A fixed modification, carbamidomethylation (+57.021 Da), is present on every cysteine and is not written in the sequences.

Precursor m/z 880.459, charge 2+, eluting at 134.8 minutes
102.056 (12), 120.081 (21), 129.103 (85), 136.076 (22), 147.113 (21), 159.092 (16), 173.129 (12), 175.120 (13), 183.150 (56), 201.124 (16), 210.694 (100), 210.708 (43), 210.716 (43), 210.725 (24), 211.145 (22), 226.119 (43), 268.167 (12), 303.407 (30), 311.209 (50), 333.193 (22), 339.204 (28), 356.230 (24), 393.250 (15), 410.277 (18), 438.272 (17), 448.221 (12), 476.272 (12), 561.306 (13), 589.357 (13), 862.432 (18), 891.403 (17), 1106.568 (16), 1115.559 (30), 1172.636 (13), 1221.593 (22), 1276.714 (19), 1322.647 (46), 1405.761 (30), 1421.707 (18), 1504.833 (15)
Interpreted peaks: y1+ = 147.113; y2+ = 333.193; y3+ = 448.221; y4+ = 561.306; y9+ = 1106.568; y10+ = 1221.593; y11+ = 1322.647; y12+ = 1421.707; b3+ = 226.119; b4+ = 339.204; b5+ = 438.272; y1-H2O+ = 129.103; a4+ = 311.209; a5+ = 410.277; int. GPI = 268.167; imm. F = 120.081; imm. W = 159.092
Sequence: AGPIVTDNGNFLLDWK, 99%
PTMs: none
Chemical formula: C81H122N20O24
Cleavages seen: 9 of 15
Neutral mass: 1758.903 Da
Probably mixed in: GAKVEFQDALLLLSEK (2+), giving b4+ = 356.230; y4+ = 476.272; y5+ = 589.357; b11+ = 1172.636; y11+ = 1276.714; y12+ = 1405.761; y13+ = 1504.833

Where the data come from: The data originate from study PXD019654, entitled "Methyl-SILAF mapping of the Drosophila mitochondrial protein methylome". Source organism: Drosophila melanogaster. Digestion of the proteins employed trypsin. Dissociation method: HCD.